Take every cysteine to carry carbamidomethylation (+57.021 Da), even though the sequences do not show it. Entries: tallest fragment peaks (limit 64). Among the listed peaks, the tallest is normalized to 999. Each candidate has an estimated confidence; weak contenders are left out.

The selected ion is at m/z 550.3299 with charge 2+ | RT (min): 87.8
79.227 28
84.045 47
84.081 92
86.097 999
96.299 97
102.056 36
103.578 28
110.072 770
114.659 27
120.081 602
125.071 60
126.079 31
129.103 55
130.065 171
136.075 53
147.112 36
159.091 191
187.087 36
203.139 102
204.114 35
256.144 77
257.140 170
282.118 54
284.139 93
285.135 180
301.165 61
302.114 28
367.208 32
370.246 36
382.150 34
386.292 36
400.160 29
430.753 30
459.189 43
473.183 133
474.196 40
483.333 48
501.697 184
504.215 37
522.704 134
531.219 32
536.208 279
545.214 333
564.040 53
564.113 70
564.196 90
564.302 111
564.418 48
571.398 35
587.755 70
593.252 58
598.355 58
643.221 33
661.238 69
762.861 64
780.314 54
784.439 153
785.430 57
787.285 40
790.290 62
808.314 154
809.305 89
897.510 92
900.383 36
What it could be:
1. KQLLDWLLA (low)
Neutral mass: 1098.645 Da
Annotated peaks:
y2	203.139
b3	370.246
b4	483.333
b5	598.355
b6	784.439
b7	897.510
Q-NH3 immonium	84.045
K-NH3 immonium	84.081
L/I immonium	86.097
W immonium	159.091

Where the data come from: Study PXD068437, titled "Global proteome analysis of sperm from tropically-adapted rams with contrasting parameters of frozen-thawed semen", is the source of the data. The sample originates from Ovis aries. The sample: strain: hair sheep. Cleaved with trypsin. The mass spectrometer used for acquisition was Q Exactive Plus.